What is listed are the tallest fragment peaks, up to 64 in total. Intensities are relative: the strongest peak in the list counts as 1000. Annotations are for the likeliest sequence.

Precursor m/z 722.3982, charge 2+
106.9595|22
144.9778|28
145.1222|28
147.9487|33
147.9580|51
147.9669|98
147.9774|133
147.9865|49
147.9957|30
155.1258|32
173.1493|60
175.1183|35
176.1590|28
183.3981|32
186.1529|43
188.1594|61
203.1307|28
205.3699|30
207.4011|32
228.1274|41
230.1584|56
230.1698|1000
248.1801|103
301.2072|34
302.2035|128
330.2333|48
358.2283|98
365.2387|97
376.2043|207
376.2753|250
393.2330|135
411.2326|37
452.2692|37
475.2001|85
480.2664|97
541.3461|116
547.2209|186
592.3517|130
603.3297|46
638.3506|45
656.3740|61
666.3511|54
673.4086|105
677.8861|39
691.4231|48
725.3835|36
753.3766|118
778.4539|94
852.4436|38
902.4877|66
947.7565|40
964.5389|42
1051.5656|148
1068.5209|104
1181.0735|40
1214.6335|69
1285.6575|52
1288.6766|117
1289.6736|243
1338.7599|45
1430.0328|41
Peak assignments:
whole tag	230.1698
a(1)+	365.2387
y(1)+	376.2753
b(1)+	393.2330
a(2)+	452.2692
b(2)+	480.2664
y(3)+	592.3517
a(3)+	638.3506
b(3)+	666.3511
y(4)-H2O+	673.4086
y(4)+	691.4231
a(4)+	725.3835
b(4)+	753.3766
y(5)+	778.4539
b(5)+	852.4436
y(6)+	964.5389
y(7)+	1051.5656
b(7)+	1068.5209
Top candidate: [+229.1629]-YSWSVTDK[+229.1629] 99%
PTMs: a TMT 6/10/11-plex tag on the N-terminus and a TMT 6/10/11-plex tag on K8
Molecular formula: C61[13C]8H104N12[15N]2O19
Precursor mass error: +0.5 ppm
Explained intensity: 48%
Bonds covered: 6 of 7
From protein: Spermatid perinuclear RNA-binding protein (STRBP, A0A8C0PY31)
Residues: 340-347
Measured neutral mass: 1442.782 Da

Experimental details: The sample comes from Canis lupus familiaris. Protease for the digest: trypsin. Source instrument: Orbitrap Fusion Lumos.